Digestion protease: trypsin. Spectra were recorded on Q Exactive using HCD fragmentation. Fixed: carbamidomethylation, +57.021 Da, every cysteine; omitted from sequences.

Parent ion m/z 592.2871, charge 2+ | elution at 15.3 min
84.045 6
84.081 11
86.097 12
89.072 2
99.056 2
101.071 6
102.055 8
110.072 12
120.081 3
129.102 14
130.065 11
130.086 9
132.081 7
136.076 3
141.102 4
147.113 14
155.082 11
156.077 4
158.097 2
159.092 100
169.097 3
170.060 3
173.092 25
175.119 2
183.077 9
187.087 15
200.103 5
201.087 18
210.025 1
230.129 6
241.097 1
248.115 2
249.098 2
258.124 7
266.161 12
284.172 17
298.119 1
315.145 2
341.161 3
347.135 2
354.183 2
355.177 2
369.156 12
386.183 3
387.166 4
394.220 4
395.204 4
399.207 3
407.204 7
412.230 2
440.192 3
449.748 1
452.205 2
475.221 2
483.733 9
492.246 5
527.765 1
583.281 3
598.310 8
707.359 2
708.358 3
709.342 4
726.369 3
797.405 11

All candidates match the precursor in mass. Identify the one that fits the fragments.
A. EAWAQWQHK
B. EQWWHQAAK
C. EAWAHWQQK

Answer: A, EAWAQWQHK. b and y ions with a match: 11 for A, 2 for B and 8 for C.

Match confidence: confident, 99%
Peak annotations:
y_1: 147.113
y_2: 284.172
y_3: 412.230
y_4: 598.310
y_5: 726.369
y_6: 797.405
y_6 2+: 399.207
y_7 2+: 492.246
y_8 2+: 527.765
b_2: 201.087
b_3: 387.166
y_1-H2O: 129.102
y_1-NH3: 130.086
y_2-H2O: 266.161
y_3-H2O: 394.220
y_3-NH3: 395.204
y_5-NH3: 709.342
y_5-NH3 2+: 355.177
y_7-NH3 2+: 483.733
b_2-H2O: 183.077
b_3-H2O: 369.156
b_4-H2O: 440.192
a_1: 102.055
a_2: 173.092
p-H2O 2+: 583.281
internal AQ: 200.103
internal AW-CO: 230.129
internal AW: 258.124
internal QW: 315.145
internal WAQ: 386.183
internal WQH: 452.205
imm E-H2O: 84.045
imm K-NH3: 84.081
imm Q: 101.071
imm H: 110.072
imm W: 159.092